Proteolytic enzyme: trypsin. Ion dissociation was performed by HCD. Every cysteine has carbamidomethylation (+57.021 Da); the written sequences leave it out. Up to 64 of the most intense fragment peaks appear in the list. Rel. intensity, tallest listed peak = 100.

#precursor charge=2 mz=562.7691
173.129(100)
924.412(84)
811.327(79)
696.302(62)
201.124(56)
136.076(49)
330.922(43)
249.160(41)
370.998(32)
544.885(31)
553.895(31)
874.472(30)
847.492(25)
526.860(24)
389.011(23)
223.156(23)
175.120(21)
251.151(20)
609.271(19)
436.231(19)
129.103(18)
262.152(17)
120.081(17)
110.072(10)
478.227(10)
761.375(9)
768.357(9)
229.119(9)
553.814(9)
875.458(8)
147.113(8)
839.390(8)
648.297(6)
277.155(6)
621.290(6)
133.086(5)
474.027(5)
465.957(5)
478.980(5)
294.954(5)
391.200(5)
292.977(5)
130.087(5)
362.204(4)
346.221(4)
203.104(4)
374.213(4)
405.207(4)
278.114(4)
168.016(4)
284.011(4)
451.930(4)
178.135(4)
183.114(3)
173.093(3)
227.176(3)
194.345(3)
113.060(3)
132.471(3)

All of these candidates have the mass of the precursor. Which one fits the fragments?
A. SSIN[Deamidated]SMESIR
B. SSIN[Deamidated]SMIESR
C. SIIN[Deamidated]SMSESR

C - SIIN[Deamidated]SMSESR. Matched b and y ions: 1 for A, 3 for B and 9 for C.

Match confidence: very high, 99%
Annotated peaks:
175.120,y1
262.152,y2
391.200,y3
478.227,y4
609.271,y5
696.302,y6
811.327,y7
924.412,y8
201.124,b2
183.114,b2-H2O
173.129,a2
227.176,internal II
229.119,internal IN[Deamidated]